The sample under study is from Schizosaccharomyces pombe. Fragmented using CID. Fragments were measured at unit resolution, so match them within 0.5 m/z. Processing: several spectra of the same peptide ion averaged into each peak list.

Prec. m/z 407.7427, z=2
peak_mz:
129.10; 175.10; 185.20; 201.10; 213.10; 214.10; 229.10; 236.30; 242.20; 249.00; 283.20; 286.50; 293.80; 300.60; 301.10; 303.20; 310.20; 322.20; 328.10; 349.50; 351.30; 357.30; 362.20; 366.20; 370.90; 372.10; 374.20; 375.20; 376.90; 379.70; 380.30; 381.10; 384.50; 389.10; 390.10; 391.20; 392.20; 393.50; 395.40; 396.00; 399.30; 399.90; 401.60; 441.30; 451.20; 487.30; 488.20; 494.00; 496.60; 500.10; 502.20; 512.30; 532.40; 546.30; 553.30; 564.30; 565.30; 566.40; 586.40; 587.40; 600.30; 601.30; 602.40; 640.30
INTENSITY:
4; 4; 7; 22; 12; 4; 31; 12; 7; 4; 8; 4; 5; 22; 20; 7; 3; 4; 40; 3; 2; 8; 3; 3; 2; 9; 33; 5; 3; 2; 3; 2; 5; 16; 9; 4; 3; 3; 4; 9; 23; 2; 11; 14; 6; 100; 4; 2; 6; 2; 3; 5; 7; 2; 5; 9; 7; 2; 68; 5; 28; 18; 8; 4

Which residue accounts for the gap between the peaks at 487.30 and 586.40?
Subtraction gives 99.10, which matches the residue mass of valine (V) (99.07).

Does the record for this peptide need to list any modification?
Modifications to report: none.

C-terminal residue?
Arginine (R)

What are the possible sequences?
DLVLAQR (confident)

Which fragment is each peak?
175.10 (y1+); 201.10 (a2+); 229.10 (b2+); 303.20 (y2+); 310.20 (b3-H2O+); 328.10 (b3+); 374.20 (y3+); 375.20 (y3+ iso1); 441.30 (b4+); 487.30 (y4+); 488.20 (y4+ iso1); 512.30 (b5+); 586.40 (y5+); 587.40 (y5+ iso1); 640.30 (b6+)

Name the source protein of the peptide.
Splicing factor U2AF 23 kDa subunit (SPAP8A3.06, Q09176), residues 178 to 184.